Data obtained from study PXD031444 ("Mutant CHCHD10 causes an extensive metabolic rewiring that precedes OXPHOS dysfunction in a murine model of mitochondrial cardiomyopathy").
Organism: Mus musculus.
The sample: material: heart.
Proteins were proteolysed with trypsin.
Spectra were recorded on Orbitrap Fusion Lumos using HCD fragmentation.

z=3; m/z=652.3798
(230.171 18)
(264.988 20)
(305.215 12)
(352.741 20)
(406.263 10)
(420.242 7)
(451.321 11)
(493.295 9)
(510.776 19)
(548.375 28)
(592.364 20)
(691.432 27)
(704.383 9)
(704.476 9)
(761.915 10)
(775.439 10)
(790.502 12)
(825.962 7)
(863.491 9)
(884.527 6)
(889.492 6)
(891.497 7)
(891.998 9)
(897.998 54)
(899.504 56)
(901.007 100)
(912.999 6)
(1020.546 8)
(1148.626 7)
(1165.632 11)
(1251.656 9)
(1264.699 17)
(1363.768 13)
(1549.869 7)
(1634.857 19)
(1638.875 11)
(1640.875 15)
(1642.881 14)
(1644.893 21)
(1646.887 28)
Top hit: [TMTpro]-TSVVVQW[Dioxidation]DRPK[TMTpro], 90%
Modified residues: a TMTpro tag on the N-terminus, dioxidation on W7 and a TMTpro tag on K11; Chemical formula: C75[13C]14H145N19[15N]4O25; Calculated monoisotopic mass: 1954.1133 Da; Precursor error: +2.2 ppm; Cleavages seen: 8 of 10; From protein: Myomesin 2 (Myom2, Q14BI5); Protein positions: 626-636; Neutral mass: 1954.118 Da
Peak identities: 305.215 cleaved tag, 352.741 y3²⁺, 406.263 b1, 451.321 y1, 493.295 b2, 510.776 y5-NH3²⁺, 548.375 y2, 592.364 b3, 691.432 b4, 704.383 b9²⁺, 704.476 y3, 775.439 y10²⁺, 790.502 b5, 1020.546 y5-NH3, 1165.632 y6, 1251.656 b8, 1264.699 y7, 1363.768 y8, 1549.869 y10